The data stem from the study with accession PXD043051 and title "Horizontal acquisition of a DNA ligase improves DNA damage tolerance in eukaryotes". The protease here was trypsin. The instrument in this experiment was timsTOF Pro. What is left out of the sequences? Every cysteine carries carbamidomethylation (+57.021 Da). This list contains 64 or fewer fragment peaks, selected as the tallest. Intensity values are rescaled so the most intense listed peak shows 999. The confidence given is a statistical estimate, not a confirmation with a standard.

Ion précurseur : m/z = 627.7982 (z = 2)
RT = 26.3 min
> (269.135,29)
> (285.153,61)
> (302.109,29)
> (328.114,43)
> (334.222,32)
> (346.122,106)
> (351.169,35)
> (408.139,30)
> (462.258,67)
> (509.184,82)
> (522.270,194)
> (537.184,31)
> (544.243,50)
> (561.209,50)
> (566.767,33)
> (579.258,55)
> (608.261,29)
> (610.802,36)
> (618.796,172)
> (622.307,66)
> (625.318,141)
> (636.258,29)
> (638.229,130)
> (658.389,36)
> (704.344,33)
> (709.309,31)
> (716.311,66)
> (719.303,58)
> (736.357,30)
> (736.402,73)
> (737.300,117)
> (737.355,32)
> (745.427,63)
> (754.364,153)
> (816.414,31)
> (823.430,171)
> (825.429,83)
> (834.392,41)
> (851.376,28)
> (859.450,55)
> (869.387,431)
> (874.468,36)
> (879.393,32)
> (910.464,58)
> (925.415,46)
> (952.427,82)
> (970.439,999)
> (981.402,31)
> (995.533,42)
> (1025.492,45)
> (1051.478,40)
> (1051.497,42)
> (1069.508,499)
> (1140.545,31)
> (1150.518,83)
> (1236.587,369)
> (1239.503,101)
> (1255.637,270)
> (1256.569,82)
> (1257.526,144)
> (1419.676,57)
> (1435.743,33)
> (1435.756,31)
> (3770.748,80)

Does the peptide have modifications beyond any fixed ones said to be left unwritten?
No.

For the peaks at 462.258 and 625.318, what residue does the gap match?
Delta = 163.060; match: tyrosine (Y) (residue mass 163.063).

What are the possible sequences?
1) NAVTDEYEVSK (99%)

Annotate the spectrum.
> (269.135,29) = n/a
> (285.153,61) = b3
> (302.109,29) = n/a
> (328.114,43) = n/a
> (334.222,32) = n/a
> (346.122,106) = n/a
> (351.169,35) = n/a
> (408.139,30) = internal-DEY
> (462.258,67) = y4
> (509.184,82) = n/a
> (522.270,194) = n/a
> (537.184,31) = internal-DEYE
> (544.243,50) = n/a
> (561.209,50) = n/a
> (566.767,33) = n/a
> (579.258,55) = n/a
> (608.261,29) = n/a
> (610.802,36) = n/a
> (618.796,172) = p-H2O(2+)
> (622.307,66) = n/a
> (625.318,141) = y5
> (636.258,29) = n/a
> (638.229,130) = n/a
> (658.389,36) = n/a
> (704.344,33) = n/a
> (709.309,31) = n/a
> (716.311,66) = n/a
> (719.303,58) = n/a
> (736.357,30) = y6-H2O
> (736.402,73) = n/a
> (737.300,117) = n/a
> (737.355,32) = n/a
> (745.427,63) = n/a
> (754.364,153) = y6
> (816.414,31) = n/a
> (823.430,171) = n/a
> (825.429,83) = n/a
> (834.392,41) = n/a
> (851.376,28) = y7-H2O
> (859.450,55) = n/a
> (869.387,431) = y7
> (874.468,36) = n/a
> (879.393,32) = n/a
> (910.464,58) = n/a
> (925.415,46) = n/a
> (952.427,82) = y8-H2O
> (970.439,999) = y8
> (981.402,31) = n/a
> (995.533,42) = n/a
> (1025.492,45) = n/a
> (1051.478,40) = n/a
> (1051.497,42) = y9-H2O
> (1069.508,499) = y9
> (1140.545,31) = y10
> (1150.518,83) = n/a
> (1236.587,369) = n/a
> (1239.503,101) = n/a
> (1255.637,270) = n/a
> (1256.569,82) = n/a
> (1257.526,144) = n/a
> (1419.676,57) = n/a
> (1435.743,33) = n/a
> (1435.756,31) = n/a
> (3770.748,80) = n/a

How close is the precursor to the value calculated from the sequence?
Error +3.4 ppm vs. calculated m/z 627.7961.

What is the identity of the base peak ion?
Ion: y8. m/z: 970.439. Corresponds to the last 8 residues (TDEYEVSK), charge 1+.

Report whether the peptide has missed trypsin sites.
Zero missed sites.